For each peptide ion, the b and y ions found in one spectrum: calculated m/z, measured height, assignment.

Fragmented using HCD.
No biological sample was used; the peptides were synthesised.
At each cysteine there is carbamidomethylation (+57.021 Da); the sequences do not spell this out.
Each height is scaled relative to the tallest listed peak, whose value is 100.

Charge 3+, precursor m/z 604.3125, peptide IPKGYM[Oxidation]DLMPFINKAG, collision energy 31
147.0764	4	y2
211.1441	4	b2
275.1714	9	y3
339.2391	2	b3
373.7134	100	y7^2
389.2143	21	y4
411.1967	31	b7^2
439.2336	7	y8^2
467.7388	19	b8^2
502.2984	25	y5
559.3239	2	b5
649.3668	18	y6
706.3593	4	b6
746.4196	96	y7
821.3862	31	b7
849.4231	2	y15^2
877.4600	9	y8
934.4703	33	b8
1065.5107	20	b9

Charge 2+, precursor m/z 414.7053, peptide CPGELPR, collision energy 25
175.1190	5	y1
258.0907	12	b2
272.1717	35	y2
286.1635	1	y5^2
315.1122	8	b3
334.6899	100	y6^2
385.2558	35	y3
444.1548	7	b4
514.2984	16	y4
557.2388	3	b5
571.3198	97	y5
668.3726	41	y6

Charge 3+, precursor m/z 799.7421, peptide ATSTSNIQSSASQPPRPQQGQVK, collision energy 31
147.1128	10	y1
173.0921	12	b2
246.1812	8	y2
260.1241	4	b3
361.1718	3	b4
431.2613	4	y4
562.2467	5	b6
567.8226	36	y10^2
631.8518	4	y11^2
675.3679	18	y12^2
710.8864	18	y13^2
754.4024	32	y14^2
784.4312	7	y7
797.9185	83	y15^2
861.9478	100	y16^2
918.4897	30	y17^2
975.5112	22	y18^2
1019.0272	26	y19^2
1037.5851	3	y9
1069.5510	5	y20^2
1113.0671	13	y21^2
1134.6378	42	y10
1262.6964	3	y11
1594.8296	4	y15

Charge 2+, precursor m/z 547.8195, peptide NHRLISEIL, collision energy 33
132.1019	19	y1
245.1860	16	y2
252.1091	7	b2
261.1508	3	b4^2
317.6928	10	b5^2
361.2088	13	b6^2
408.2102	14	b3
425.7301	79	b7^2
461.2606	1	y4
482.2722	12	b8^2
521.2943	8	b4
574.3447	1	y5
634.3784	16	b5
721.4104	5	b6
843.5298	6	y7
850.4530	100	b7
963.5370	12	b8

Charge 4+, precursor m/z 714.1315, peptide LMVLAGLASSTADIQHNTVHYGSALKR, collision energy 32
175.1190	100	y1
245.1318	78	b2
303.2139	10	y2
311.1751	26	y8^3
344.1979	76	y9^3
344.2002	76	b3
457.2843	24	b4
466.2591	41	y8^2
580.3043	14	y15^3
623.3386	15	y11^2
631.3886	39	y6
637.6659	19	y17^3
666.6766	25	y18^3
691.8680	39	y12^2
695.6873	51	y19^3
719.3663	66	y20^3
755.8973	26	y13^2
776.0681	52	y22^3
794.4519	58	y7
799.7472	36	y23^3
812.4393	35	y14^2
869.9528	50	y15^2
870.4647	47	y25^3
905.4714	70	y16^2
931.5108	38	y8
955.9952	51	y17^2
999.5112	68	y18^2
1043.0272	93	y19^2
1078.5458	89	y20^2
1163.5985	23	y22^2
1199.1171	26	y23^2

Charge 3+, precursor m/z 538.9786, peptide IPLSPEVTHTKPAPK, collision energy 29
147.1128	1	y1
211.1441	36	b2
244.1656	14	y2
315.2027	1	y3
324.2282	2	b3
389.7321	4	y7^2
411.2602	4	b4
412.2554	11	y4
440.2560	2	y8^2
489.7902	5	y9^2
538.2928	1	b10^2
540.3504	4	y5
554.3115	1	y10^2
602.8379	69	y11^2
637.3555	18	b6
641.3981	9	y6
646.3539	100	y12^2
686.3852	1	b13^2
702.8959	58	y13^2
736.4240	1	b7
751.4223	56	y14^2
778.4570	7	y7
879.5047	7	y8
978.5731	3	y9
1107.6157	1	y10
1204.6685	5	y11
1291.7004	1	y12

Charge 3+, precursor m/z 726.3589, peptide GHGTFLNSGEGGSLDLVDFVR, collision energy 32
175.1190	31	y1
195.0876	14	b2
274.1874	10	y2
421.2558	27	y3
500.2252	16	b5
536.2827	54	y4
613.3093	35	b6
635.3511	64	y5
748.4352	51	y6
814.3842	7	b8
863.4622	100	y7
871.4057	15	b9
976.5462	32	y8
1000.4483	15	b10
1063.5782	23	y9
1120.5997	20	y10
1177.6212	36	y11
1201.5232	10	b13

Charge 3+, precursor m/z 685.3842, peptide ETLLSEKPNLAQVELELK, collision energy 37
147.1128	45	y1
231.0975	59	b2
260.1969	84	y2
344.1816	25	b3
389.2395	27	y3
457.2657	5	b4
502.3235	44	y4
627.3586	13	y11^2
631.3661	53	y5
691.4061	27	y12^2
712.3932	6	b13^2
730.4345	51	y6
799.4434	14	y14^2
855.9855	9	y15^2
858.4931	39	y7
912.5275	4	y16^2
929.5302	45	y8
1012.5309	3	b9
1042.6143	14	y9
1156.6572	12	y10
1253.7100	100	y11
1381.8049	5	y12
1597.8795	2	y14